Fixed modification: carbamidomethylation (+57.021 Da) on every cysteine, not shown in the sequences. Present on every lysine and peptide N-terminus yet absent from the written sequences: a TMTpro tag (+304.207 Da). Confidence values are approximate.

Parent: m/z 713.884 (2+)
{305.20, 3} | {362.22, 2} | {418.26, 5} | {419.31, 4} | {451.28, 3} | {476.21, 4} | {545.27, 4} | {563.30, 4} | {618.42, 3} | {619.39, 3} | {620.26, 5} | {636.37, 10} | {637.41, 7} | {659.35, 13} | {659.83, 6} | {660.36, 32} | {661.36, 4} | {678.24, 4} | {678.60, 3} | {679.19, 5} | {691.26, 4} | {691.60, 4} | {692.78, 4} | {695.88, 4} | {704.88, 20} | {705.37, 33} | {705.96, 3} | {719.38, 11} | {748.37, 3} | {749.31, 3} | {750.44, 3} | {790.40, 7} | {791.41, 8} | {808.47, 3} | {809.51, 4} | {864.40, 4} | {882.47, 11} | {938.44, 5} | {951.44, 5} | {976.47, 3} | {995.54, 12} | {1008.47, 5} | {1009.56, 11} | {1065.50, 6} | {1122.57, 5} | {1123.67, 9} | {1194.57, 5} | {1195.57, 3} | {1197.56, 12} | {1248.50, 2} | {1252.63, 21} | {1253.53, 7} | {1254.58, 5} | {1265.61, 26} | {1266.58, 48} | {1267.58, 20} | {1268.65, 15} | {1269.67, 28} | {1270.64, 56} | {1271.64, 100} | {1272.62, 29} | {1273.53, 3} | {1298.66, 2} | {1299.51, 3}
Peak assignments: 362.22 = b1; 563.30 = b3; 620.26 = b4; 704.88 = p-H2O^2+; 719.38 = b5; 790.40 = y6-NH3; 882.47 = b6; 951.44 = y8; 995.54 = b7; 1065.50 = y9; 1123.67 = b8; 1252.63 = b9; 1253.53 = b9 13C
Match: GNSGVYLQER
Posterior probability: 99%
PTMs: only the fixed ones
Calculated mass: 1425.7537 Da
Matched intensity: 17%
Bonds covered: 9 of 9
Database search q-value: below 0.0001
Order not fixed by the main ion series: none

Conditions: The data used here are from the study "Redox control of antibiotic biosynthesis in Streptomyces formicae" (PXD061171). Taxon: Streptomyces formicae. Recorded for this sample: material: whole-cell biomass; medium: SFM agar; time: 5 days growth. Protease: trypsin. Fragmentation by CID; spectra measured on Orbitrap Eclipse. Low-resolution MS/MS; allow 0.5 m/z on fragment masses.